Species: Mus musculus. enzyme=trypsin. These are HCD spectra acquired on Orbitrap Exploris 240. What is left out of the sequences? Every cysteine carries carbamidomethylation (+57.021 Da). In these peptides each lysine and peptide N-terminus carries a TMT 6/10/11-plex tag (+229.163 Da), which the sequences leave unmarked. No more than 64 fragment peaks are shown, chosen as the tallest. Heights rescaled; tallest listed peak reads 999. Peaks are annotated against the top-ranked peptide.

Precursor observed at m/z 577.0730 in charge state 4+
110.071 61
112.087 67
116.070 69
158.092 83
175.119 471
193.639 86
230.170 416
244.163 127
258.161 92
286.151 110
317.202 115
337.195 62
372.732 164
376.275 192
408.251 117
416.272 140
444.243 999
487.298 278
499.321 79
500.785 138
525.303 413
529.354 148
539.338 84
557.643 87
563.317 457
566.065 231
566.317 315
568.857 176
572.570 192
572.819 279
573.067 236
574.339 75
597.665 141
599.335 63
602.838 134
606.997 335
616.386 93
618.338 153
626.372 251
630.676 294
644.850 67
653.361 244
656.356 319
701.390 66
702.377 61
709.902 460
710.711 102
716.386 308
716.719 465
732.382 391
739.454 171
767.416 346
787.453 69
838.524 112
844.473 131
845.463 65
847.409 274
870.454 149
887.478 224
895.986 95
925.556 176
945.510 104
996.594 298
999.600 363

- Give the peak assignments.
  175.119 y1; 487.298 y4; 618.338 y5; 732.382 y6; 847.409 y7; 602.838 y8²⁺; 653.361 y9²⁺; 709.902 y10²⁺; 767.416 y11²⁺; 845.463 y13²⁺; 895.986 y14²⁺; 597.665 y14³⁺; 193.639 b1²⁺; 258.161 b2²⁺; 337.195 b4²⁺; 887.478 b6; 444.243 b6²⁺; 500.785 b7²⁺; 787.453 b10²⁺; 525.303 b10³⁺; 844.473 b11²⁺; 563.317 b11³⁺; 606.997 b12³⁺; 945.510 b13²⁺; 630.676 b13³⁺; 158.092 y1-NH3; 286.151 y2-NH3; 644.850 y9-NH3²⁺; 701.390 y10-NH3²⁺; 599.335 b3-NH3; 656.356 b4-NH3; 870.454 b6-NH3; 572.570 precursor-H2O⁴⁺; 572.819 precursor-NH3⁴⁺; 574.339 internal TKD; 112.087 imm. R-NH3; 230.170 whole tag; 573.067 precursor-NH3⁴⁺ M+1

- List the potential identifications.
  RETGVDLTKDNMALQR 99%

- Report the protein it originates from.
  Stress-70 protein, mitochondrial (Hspa9, P38647), residues 292 to 307.

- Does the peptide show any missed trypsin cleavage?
  2 in total, after R1 and K9.

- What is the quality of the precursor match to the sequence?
  theoretical_mz=577.0729; error=+0.1 ppm.

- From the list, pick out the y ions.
  y1, y4, y5, y6, y7, y8, y9, y10, y11, y13 and y14.